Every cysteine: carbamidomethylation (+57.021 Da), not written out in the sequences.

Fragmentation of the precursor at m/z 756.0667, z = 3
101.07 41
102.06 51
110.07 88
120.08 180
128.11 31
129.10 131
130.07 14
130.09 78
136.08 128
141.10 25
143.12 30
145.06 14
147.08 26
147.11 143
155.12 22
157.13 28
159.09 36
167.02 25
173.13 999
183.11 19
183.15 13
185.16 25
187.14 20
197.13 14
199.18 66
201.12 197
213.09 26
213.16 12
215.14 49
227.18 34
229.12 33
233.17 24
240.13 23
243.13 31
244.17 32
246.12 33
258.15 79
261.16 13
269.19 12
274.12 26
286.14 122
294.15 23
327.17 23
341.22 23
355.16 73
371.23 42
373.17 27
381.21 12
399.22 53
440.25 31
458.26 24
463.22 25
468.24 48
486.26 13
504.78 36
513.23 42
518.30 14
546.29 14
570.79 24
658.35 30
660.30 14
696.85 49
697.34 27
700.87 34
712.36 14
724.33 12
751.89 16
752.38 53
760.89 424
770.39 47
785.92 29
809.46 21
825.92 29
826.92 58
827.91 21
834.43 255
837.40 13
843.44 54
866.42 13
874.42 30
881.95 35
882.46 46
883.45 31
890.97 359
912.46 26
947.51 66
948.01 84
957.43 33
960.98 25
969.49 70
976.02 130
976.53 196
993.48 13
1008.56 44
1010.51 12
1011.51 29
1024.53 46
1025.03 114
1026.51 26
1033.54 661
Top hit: SIN[Deamidated]GILFPGGSVDLRRSDYAK
Probability correct: 0.99
Modified residues: deamidation on N3
Elemental formula: C100H160N28O32
Explained intensity: 72%
Cleavages seen: 11 of 20
Species: Homo sapiens
Stretches of unproven order: S1-I2, G9-D13, L14-D18
Peaks accounted for: imm(F) 120.08; y1-H2O 129.10; y1-NH3 130.09; imm(Y) 136.08; GS internal 145.06; y1 147.11; a2 173.13; b2-H2O 183.11; IL-CO internal 199.18; b2 201.12; IL internal 227.18; IN[Deamidated] internal 229.12; LF-CO internal 233.17; LF internal 261.16; IN[Deamidated]G internal 286.14; b4-H2O 355.16; b4 373.17; y3 381.21; IN[Deamidated]GI internal 399.22; a5 458.26; b5-H2O 468.24; b5 486.26; y8^2+ 504.78; y13^2+ 712.36; y14-H2O^2+ 751.89; y14-NH3^2+ 752.38; y14^2+ 760.89; y15-NH3^2+ 825.92; y15^2+ 834.43; b9-NH3 883.45; y16^2+ 890.97; y17^2+ 947.51; y18^2+ 976.02; y18^2+ M+1 976.53; y8 1008.56; y19-H2O^2+ 1024.53; b19^2+ 1025.03; y19^2+ 1033.54

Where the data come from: Source organism: Homo sapiens. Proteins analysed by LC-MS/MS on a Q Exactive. The sample: method: Q Exactive, LC-MS/MS. The digesting enzyme was trypsin. These are HCD spectra.